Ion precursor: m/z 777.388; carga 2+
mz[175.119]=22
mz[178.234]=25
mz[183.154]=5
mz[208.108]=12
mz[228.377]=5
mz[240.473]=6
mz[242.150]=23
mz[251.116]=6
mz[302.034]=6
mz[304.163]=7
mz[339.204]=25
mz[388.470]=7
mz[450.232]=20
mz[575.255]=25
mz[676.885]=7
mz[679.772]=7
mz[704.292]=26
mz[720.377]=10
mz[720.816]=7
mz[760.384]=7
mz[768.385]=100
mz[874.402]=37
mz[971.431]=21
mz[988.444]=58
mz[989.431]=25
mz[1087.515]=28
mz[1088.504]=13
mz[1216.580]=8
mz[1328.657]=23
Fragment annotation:
m/z 175.119: y(1)
m/z 208.108: b(2)-H2O
m/z 242.150: int(LQ)
m/z 339.204: b(3)
m/z 450.232: b(4)-NH3
m/z 575.255: y(6)
m/z 704.292: y(7)
m/z 768.385: prec-H2O^2
m/z 874.402: y(9)
m/z 988.444: y(10)
m/z 1087.515: y(11)
m/z 1328.657: y(13)
Candidate: QPLQVNGIEGGGNDR
Certainty: confident
Lower-ranked matches: none
Modifications: none
Elemental formula: C63H104N22O24
Calculated mass: 1552.7594 Da
Share of listed intensity explained: 70%
Cleavages seen: 8 of 14
Species: Trichoplusia ni

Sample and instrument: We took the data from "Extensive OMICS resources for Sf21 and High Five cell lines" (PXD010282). Organisms in this study: Spodoptera frugiperda and Trichoplusia ni. The sample: strain: High Five; material: cells; extract: tryptic peptides, high pH reversed-phase prefractionated; method: MaxQuant Andromeda peak list, HCD FTMS. Protease used: trypsin. These are deconvoluted peaks, so an ion of higher charge, the precursor included, can appear at its 1+ m/z.